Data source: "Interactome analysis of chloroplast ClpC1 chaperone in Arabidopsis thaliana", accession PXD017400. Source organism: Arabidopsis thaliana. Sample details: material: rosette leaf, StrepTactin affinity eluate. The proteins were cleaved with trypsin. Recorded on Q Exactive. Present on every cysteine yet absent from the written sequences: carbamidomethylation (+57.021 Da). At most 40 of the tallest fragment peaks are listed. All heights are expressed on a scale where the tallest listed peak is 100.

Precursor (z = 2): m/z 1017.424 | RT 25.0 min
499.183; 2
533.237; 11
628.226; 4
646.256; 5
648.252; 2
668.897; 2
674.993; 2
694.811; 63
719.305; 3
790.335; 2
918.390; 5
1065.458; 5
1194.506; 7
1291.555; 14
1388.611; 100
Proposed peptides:
#1 TDDAGGEPPEFGAAADGDADR (0.90)
Mods: none; Monoisotopic mass: 2032.8246 Da; Intensity explained: 96%; Backbone bonds with an ion: 9 of 20; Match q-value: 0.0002; Residues whose order the peaks leave open: T1-E7, G12-A13, G17-R21
Matched peaks: 1388.61 y14; 694.81 y14++; 1291.56 y13; 533.24 y5; 1194.51 y12; 1065.46 y11; 918.39 y10; 628.23 b7-H2O; 719.31 y7; 790.34 y8; 499.18 b6-H2O; 648.25 y6